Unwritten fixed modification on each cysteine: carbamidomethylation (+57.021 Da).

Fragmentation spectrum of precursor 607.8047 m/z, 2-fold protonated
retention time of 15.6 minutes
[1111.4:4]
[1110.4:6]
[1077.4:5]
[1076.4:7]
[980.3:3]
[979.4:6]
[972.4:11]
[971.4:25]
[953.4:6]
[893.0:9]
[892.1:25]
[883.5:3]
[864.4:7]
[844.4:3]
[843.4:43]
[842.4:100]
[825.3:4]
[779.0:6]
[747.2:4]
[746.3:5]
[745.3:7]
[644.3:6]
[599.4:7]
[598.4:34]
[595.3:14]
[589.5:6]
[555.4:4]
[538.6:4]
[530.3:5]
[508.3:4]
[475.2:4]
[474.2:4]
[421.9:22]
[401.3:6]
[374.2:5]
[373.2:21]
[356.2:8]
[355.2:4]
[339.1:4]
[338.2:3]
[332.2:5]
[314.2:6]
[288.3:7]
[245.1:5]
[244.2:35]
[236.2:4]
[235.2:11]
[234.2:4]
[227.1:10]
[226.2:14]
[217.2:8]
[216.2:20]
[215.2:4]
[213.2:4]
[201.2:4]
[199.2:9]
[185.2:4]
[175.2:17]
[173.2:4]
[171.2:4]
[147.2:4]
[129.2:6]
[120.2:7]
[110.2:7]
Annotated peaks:
| m/z | ion |
|---|---|
| 175.2 | y1+ |
| 216.2 | a2+ |
| 226.2 | b2-H2O+ |
| 244.2 | b2+ |
| 288.3 | y2+ |
| 355.2 | b3-H2O+ |
| 356.2 | b3-NH3+ |
| 373.2 | b3+ |
| 374.2 | b3+ iso1 |
| 401.3 | y3+ |
| 421.9 | y7++ |
| 530.3 | y4+ |
| 598.4 | precursor-H2O++ |
| 644.3 | y5+ |
| 842.4 | y7+ |
| 843.4 | y7+ iso1 |
| 971.4 | y8+ |
| 972.4 | y8+ iso1 |
Peptide: NEEPTNEIIR
Probability correct: 0.99
Mods: none
Precursor mass error: +0.8 ppm
Bonds covered: 7 of 9
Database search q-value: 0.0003
Species: Drosophila melanogaster
Measured neutral mass: 1213.595 Da

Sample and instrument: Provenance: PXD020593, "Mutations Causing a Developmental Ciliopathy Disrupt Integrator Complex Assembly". The study's record names Drosophila melanogaster and Homo sapiens. Conditions of this sample: strain: S2. The protease used was trypsin. The spectra were recorded on Orbitrap Fusion. Fragment m/z values are accurate only to about 0.5.